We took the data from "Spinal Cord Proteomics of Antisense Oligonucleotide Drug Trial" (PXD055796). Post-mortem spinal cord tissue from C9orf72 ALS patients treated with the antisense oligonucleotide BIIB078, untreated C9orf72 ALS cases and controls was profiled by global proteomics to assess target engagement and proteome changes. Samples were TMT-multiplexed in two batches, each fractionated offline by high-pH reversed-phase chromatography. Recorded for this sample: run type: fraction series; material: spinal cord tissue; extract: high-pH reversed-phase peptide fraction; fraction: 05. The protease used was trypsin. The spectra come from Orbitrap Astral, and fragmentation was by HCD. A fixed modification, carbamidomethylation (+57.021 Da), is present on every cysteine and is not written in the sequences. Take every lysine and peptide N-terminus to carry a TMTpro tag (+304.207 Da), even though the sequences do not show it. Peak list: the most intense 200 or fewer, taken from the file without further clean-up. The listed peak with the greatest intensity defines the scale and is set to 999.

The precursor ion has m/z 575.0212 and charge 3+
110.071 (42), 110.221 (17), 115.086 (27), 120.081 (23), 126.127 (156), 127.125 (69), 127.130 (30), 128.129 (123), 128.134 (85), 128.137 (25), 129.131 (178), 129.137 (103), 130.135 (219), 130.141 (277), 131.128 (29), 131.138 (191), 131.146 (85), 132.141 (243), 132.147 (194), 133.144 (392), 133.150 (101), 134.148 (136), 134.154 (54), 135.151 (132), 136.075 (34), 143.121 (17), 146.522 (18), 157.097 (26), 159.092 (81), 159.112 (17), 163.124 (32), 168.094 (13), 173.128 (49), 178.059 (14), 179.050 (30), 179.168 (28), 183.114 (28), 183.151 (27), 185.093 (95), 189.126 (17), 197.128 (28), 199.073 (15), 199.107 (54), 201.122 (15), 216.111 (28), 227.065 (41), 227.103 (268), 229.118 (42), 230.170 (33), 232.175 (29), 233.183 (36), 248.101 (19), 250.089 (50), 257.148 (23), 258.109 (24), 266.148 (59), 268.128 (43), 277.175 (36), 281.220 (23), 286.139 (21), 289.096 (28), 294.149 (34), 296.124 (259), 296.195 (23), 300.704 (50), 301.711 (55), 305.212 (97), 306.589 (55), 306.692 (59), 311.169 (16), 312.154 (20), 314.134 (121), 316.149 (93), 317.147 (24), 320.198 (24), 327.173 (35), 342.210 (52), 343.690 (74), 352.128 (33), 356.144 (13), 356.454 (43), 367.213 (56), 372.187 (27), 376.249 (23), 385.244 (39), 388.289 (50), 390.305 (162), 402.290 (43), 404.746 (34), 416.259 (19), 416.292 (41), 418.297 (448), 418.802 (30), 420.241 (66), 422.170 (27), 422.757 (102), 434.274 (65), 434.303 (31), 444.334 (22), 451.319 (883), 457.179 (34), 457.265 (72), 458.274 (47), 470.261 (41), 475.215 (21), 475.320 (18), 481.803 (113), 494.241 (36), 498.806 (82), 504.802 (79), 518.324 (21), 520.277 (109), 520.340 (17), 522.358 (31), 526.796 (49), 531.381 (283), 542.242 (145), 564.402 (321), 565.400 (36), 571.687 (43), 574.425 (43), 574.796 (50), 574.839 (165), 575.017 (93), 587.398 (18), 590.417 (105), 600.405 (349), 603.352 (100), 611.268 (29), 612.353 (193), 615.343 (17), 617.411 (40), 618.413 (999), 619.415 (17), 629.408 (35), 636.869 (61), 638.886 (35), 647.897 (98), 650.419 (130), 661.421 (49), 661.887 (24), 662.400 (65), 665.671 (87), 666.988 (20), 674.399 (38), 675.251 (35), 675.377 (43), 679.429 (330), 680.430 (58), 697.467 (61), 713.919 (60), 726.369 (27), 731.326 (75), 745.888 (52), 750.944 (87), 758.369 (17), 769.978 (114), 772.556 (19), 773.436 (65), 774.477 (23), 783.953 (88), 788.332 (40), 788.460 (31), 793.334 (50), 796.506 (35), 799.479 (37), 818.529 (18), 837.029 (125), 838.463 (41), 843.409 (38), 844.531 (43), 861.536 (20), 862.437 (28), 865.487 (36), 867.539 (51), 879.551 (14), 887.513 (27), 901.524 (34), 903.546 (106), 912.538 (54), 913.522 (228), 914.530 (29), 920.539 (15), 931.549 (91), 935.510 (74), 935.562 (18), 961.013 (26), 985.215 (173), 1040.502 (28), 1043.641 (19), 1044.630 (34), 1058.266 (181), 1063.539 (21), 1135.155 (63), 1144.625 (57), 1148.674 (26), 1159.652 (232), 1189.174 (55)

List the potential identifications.
LLSPESLDIK
How sure: 99%
Also possible: n/a

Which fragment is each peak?
126.127 = reporter ion, 127.125 = reporter ion, 127.130 = reporter ion, 128.129 = reporter ion, 128.134 = reporter ion, 128.137 = reporter ion, 129.131 = reporter ion, 129.137 = reporter ion, 130.135 = reporter ion, 130.141 = reporter ion, 131.138 = reporter ion, 131.146 = reporter ion, 132.141 = reporter ion, 132.147 = reporter ion, 133.144 = reporter ion, 133.150 = reporter ion, 134.148 = reporter ion, 134.154 = reporter ion, 135.151 = reporter ion, 157.097 = int SP-CO, 173.128 = int LS-CO, 183.114 = int LS-H2O, 185.093 = int SP, 199.107 = int PE-CO, 201.122 = int LS, 227.103 = int PE, 229.118 = int LD, 296.124 = int SPE-H2O, 305.212 = cleaved tag, 314.134 = int SPE, 316.149 = int SLD, 390.305 = a1, 418.297 = b1, 451.319 = y1, 504.802 = y6^2, 531.381 = b2, 542.242 = int PESLD, 564.402 = y2, 565.400 = y2 iso1, 575.017 = p^3, 590.417 = a3, 600.405 = b3-H2O, 618.413 = b3, 619.415 = b3 iso1, 661.421 = y3-H2O, 662.400 = y3-NH3, 679.429 = y3, 680.430 = y3 iso1, 861.536 = y5-H2O, 879.551 = y5, 903.546 = a6, 913.522 = b6-H2O, 914.530 = b6-H2O iso1, 931.549 = b6, 1044.630 = b7, 1159.652 = b8

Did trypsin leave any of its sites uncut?
No.